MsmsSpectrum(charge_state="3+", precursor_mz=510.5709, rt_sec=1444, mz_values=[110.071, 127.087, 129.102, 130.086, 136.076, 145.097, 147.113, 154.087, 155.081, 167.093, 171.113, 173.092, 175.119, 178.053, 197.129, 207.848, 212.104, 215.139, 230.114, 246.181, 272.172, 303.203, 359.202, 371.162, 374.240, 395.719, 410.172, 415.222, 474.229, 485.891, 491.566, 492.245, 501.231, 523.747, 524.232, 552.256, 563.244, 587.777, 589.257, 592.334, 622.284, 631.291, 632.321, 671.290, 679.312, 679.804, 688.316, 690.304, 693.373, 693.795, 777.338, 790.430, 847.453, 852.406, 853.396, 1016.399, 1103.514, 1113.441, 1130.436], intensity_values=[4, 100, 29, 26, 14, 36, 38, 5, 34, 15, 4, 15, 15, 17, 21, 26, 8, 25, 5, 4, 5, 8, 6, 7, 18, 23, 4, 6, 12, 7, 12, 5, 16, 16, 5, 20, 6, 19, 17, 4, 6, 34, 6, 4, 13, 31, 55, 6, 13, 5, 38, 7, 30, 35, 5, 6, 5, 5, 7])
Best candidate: GPNSAGH[Carbamidomethyl]GYEEAGVK, 0.75
Observed mass: 1528.691 Da
Identified fragments: 110.071 -> imm(H), 127.087 -> a2, 129.102 -> y1-18, 130.086 -> y1-17, 136.076 -> imm(Y), 147.113 -> y1, 155.081 -> b2, 212.104 -> internal-PN, 246.181 -> y2, 303.203 -> y3, 374.240 -> y4, 410.172 -> b5-17, 491.566 -> y14^3+, 523.747 -> y9^2+, 552.256 -> y10^2+, 587.777 -> y11^2+, 622.284 -> y12-18^2+, 631.291 -> y12^2+, 632.321 -> y6, 679.312 -> y13-18^2+, 679.804 -> y13-17^2+, 688.316 -> y13^2+, 852.406 -> y8, 1103.514 -> y10

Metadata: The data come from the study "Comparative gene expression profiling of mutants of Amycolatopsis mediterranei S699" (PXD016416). Species of origin: Amycolatopsis mediterranei S699. The sample: material: cells. Proteolytic enzyme: trypsin. The mass spectrometer used for acquisition was Q Exactive.